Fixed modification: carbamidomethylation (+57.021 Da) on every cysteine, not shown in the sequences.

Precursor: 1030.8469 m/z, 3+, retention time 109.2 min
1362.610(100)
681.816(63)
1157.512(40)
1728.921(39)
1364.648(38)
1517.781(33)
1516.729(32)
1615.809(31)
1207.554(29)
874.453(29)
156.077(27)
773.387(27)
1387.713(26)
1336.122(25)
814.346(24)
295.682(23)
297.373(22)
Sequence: SRIFPGDTILETGEVIPPMKEFPDQHH (60%) or anything else (40%)
Neutral mass: 3089.519 Da
Assigned peaks:
y1+ 156.077
y11+ 1362.610
y11++ 681.816
b7+ 773.387
b8+ 874.453
b13+ 1387.713
b15+ 1615.809
b16+ 1728.921

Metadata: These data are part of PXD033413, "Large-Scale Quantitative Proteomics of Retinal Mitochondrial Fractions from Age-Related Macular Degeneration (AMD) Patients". The sample was sourced from Homo sapiens. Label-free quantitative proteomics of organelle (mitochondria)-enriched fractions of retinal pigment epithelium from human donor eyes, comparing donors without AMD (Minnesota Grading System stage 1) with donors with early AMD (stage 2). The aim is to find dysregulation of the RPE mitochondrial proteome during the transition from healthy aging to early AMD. Digested with trypsin. Note that the instrument was Orbitrap Fusion Lumos.